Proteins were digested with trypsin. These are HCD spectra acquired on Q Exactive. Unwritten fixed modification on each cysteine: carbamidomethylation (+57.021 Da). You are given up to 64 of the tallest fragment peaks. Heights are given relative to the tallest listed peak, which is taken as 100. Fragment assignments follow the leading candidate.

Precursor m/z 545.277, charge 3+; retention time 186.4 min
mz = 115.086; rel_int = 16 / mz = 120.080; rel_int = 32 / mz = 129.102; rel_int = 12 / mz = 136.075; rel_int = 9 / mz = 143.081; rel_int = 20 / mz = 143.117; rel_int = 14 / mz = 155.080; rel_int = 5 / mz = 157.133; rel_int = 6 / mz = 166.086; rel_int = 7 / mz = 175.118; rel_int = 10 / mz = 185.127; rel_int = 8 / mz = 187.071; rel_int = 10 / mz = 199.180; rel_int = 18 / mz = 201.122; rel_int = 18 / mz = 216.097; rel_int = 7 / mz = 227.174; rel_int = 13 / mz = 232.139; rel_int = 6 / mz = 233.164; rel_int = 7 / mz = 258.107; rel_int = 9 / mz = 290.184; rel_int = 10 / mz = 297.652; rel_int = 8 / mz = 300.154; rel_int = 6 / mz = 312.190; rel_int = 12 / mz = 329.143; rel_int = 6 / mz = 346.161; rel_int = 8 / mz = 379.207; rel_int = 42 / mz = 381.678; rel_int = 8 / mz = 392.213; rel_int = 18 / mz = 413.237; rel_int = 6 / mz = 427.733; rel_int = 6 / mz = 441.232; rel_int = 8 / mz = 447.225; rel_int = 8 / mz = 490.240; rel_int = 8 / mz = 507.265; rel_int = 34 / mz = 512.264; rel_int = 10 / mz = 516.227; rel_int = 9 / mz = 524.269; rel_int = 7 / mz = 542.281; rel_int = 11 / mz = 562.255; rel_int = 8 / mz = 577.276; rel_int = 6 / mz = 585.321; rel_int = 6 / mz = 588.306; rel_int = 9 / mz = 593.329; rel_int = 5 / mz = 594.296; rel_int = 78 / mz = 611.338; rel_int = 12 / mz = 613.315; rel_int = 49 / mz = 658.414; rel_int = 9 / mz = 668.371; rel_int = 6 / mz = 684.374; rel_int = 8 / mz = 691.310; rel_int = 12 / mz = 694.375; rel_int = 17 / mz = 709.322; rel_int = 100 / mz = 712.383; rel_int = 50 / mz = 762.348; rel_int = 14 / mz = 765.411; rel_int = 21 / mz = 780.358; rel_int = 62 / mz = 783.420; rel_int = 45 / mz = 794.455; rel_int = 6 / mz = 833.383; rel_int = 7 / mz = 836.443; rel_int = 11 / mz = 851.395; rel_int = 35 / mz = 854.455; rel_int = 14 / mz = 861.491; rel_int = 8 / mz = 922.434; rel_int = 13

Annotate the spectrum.
166.086 is y1+ +F | 379.207 is y3+ +GR | 507.265 is y4+ +Q | 594.296 is y5+ +S | 297.652 is y5++ | 709.322 is y6+ +D | 780.358 is y7+ +A | 851.395 is y8+ +A | 922.434 is y9+ +A | 312.190 is b3+ +TPL | 413.237 is b4+ +T | 542.281 is b5+ +E | 613.315 is b6+ +A | 712.383 is b7+ +V | 783.420 is b8+ +A | 854.455 is b9+ +A | 490.240 is y4-NH3+ | 691.310 is y6-H2O+ | 346.161 is y6-H2O++ | 762.348 is y7-H2O+ | 381.678 is y7-H2O++ | 833.383 is y8-H2O+ | 524.269 is b5-H2O+ | 694.375 is b7-H2O+ | 765.411 is b8-H2O+ | 836.443 is b9-H2O+ | 585.321 is a6+ | 115.086 is internal-AA-CO | 143.081 is internal-AA | 187.071 is internal-AD | 216.097 is internal-SQ | 258.107 is internal-AAD | 300.154 is internal-EAV | 329.143 is internal-AAAD | 441.232 is internal-PLTE | 611.338 is internal-PLTEAV | 120.080 is F immonium

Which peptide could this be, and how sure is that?
TPLTEAVAAADSQGRF
Certainty: 0.99

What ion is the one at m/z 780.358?
The ion observed at m/z 780.358 is y7+. It represents the last 7 residues (ADSQGRF), charge 1+.

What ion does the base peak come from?
The ion y6+ accounts for m/z 709.322: the last 6 residues (DSQGRF), charge 1+.

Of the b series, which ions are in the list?
b3, b4, b5, b6, b7, b8 and b9.

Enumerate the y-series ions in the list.
y1, y3, y4, y5, y6, y7, y8 and y9.